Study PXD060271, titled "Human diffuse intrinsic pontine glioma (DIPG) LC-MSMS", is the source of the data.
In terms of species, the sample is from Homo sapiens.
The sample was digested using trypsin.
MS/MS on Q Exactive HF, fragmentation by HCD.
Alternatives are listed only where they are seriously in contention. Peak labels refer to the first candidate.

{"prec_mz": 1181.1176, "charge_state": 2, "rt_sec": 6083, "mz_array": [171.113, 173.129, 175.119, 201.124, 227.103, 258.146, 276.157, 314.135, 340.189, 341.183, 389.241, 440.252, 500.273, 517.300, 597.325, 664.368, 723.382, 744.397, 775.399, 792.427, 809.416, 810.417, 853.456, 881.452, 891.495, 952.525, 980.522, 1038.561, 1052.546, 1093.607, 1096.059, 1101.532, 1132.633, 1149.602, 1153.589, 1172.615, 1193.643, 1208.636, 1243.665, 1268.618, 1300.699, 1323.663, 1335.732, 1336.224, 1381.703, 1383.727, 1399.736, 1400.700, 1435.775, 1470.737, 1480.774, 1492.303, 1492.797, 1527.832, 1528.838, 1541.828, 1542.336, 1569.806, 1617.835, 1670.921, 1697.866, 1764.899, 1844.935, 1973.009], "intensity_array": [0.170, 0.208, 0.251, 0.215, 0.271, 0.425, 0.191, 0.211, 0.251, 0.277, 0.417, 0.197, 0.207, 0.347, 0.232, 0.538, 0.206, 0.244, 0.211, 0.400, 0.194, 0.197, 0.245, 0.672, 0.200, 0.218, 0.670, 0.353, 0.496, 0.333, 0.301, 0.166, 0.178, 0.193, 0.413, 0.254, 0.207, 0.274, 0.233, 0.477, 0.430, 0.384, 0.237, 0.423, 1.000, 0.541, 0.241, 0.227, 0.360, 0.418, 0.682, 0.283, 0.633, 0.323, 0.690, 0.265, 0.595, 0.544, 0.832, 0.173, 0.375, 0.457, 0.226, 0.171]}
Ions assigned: 276.157 = y2; 389.241 = y3; 517.300 = y4; 664.368 = y5; 792.427 = y6; 891.495 = y7; 1038.561 = y8; 1153.589 = y9; 1268.618 = y10; 1381.703 = y11; 1480.774 = y12; 1617.835 = y13; 809.416 = y13++; 1764.899 = y14; 1052.546 = y17++; 1096.059 = y18++; 171.113 = b2; 258.146 = b3; 597.325 = b6; 744.397 = b7; 881.452 = b8; 980.522 = b9; 1093.607 = b10; 1208.636 = b11; 1323.663 = b12; 1470.737 = b13; 1569.806 = b14; 1697.866 = b15; 1844.935 = b16; 500.273 = y4-NH3; 775.399 = y6-NH3; 853.456 = a8; 952.525 = a9; 227.103 = internal PE; 314.135 = internal SPE; 340.189 = internal PEL; 723.382 = internal PELFHV
Candidates, best first:
  AVSPELFHVIDDFVQFQLEK (0.99)
Mods: none | Monoisotopic mass: 2360.2052 Da | Precursor error: +6.5 ppm | Matched intensity: 63% | Cleavages seen: 15 of 19 | Protein match: Endoribonuclease Dicer (DICER1, Q9UPY3) | Position in protein: 1760-1779 | Species: Homo sapiens | Stretches of unproven order: A1-V2, P4-L6, E19-K20